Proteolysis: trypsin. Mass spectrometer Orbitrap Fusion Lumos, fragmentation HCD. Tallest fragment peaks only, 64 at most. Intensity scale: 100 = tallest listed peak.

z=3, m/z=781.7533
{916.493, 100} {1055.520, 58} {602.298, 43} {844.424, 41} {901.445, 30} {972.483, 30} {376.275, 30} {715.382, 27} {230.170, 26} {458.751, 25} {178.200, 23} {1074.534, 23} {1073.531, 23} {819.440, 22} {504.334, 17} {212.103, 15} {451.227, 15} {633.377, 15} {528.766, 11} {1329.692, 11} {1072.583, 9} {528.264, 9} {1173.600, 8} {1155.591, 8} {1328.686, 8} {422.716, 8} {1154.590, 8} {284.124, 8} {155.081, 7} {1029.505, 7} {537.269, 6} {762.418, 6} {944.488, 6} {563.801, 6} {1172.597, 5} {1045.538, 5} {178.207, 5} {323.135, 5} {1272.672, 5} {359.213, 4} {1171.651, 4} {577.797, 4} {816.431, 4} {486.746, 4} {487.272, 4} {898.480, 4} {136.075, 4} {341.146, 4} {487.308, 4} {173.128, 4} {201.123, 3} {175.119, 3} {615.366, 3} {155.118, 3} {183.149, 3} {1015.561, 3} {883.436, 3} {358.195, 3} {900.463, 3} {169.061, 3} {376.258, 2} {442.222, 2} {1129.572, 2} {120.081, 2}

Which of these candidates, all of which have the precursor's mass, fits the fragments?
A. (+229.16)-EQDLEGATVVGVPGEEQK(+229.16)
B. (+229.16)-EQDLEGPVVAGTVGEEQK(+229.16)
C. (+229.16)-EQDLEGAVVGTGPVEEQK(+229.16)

Answer: A, (+229.16)-EQDLEGATVVGVPGEEQK(+229.16). Matches (b and y ions) = 20 for A, 11 for B and 13 for C.

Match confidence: firm
Interpreted peaks: 916.493 = y(6), 1055.520 = b(8)-18, 602.298 = b(3), 844.424 = b(5), 901.445 = b(6), 972.483 = b(7), 376.275 = y(1), 715.382 = b(4), 230.170 = intact tag, 458.751 = y(6)^2, 1074.534 = b(8) iso1, 1073.531 = b(8), 819.440 = y(5), 504.334 = y(2), 633.377 = y(3), 1329.692 = b(11) iso1, 1072.583 = y(8), 1155.591 = b(9)-18 iso1, 1328.686 = b(11), 1154.590 = b(9)-18, 284.124 = int PGE, 155.081 = int PG, 762.418 = y(4), 944.488 = a(7), 1172.597 = b(9), 1045.538 = a(8), 359.213 = b(1), 1171.651 = y(9), 816.431 = a(5), 487.272 = b(2), 898.480 = y(6)-18, 487.308 = y(2)-17, 173.128 = int TV-28, 201.123 = int TV, 615.366 = y(3)-18, 1015.561 = y(7), 883.436 = b(6)-18